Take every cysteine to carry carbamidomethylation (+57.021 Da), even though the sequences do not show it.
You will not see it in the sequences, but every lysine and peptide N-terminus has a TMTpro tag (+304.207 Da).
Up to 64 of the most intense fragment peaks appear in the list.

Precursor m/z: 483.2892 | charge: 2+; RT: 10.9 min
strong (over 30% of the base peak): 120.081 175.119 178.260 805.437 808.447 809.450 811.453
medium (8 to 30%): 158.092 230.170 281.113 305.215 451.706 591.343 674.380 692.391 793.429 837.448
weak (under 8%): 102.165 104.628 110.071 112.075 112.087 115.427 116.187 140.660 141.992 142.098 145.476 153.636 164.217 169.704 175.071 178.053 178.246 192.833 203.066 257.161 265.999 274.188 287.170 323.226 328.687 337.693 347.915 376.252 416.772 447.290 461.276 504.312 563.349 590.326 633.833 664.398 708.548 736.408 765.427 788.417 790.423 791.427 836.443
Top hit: AAGSTVR [0.99]
Modified residues: only the fixed ones; Calculated mass: 964.5626 Da; Precursor error: +1.3 ppm; Intensity explained: 24%; Protein match: Protein transport protein Sec61 subunit beta (Sec61b, Q9CQS8); Location: 26-32; Order not fixed by the main ion series: none
Peak assignments: 175.12 (y1), 692.39 (b5), 591.34 (b4), 158.09 (y1-NH3), 305.22 (tag ion), 674.38 (b5-H2O), 376.25 (b1), 447.29 (b2), 664.40 (a5), 504.31 (b3), 257.16 (y2-NH3), 590.33 (y6), 274.19 (y2), 563.35 (a4), 112.09 (R-NH3 immonium)

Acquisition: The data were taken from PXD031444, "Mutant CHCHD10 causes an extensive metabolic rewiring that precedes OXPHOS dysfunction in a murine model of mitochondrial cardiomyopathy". Organism of origin: Mus musculus. Sample details: material: heart. The protease used was trypsin. Fragmentation: HCD; instrument: Orbitrap Fusion Lumos.